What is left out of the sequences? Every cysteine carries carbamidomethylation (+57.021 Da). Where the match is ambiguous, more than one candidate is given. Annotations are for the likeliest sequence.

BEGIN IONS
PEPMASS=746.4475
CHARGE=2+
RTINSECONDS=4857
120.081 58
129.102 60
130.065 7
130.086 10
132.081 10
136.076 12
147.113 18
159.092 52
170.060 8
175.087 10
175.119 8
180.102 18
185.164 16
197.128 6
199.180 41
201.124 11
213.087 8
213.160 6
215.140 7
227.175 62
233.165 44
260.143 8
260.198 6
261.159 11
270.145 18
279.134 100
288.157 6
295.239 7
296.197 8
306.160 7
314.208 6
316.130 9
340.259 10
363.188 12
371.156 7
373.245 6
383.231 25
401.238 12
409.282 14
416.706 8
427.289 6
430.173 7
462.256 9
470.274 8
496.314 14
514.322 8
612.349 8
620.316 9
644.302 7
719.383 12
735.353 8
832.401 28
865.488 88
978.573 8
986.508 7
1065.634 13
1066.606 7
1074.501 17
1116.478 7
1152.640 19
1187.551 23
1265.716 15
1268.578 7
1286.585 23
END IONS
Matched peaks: 129.102 [y1-18], 130.086 [y1-17], 147.113 [y1], 199.180 [a2], 227.175 [b2], 270.145 [internal LSS-18], 288.157 [internal LSS], 296.197 [internal LLS-18], 314.208 [internal LLS], 340.259 [b3], 401.238 [internal LLSS], 409.282 [b4-18], 427.289 [b4], 470.274 [y4], 496.314 [b5-18], 514.322 [b5], 612.349 [y6], 865.488 [y9], 978.573 [y10], 1152.640 [y12], 1265.716 [y13]
Candidate: ILLSSLPGVAASHVK
Probability correct: 99%
Observed mass: 1490.880 Da; Residues the ladder does not order: P7-V9, S12-V14

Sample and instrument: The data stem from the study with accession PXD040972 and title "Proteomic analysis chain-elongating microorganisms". Conditions of this sample: organism: Clostridium kluyveri-dominated enrichment culture; material: cell pellet; medium: mineral medium. The digest was prepared with trypsin. Instrument: Q Exactive, HCD.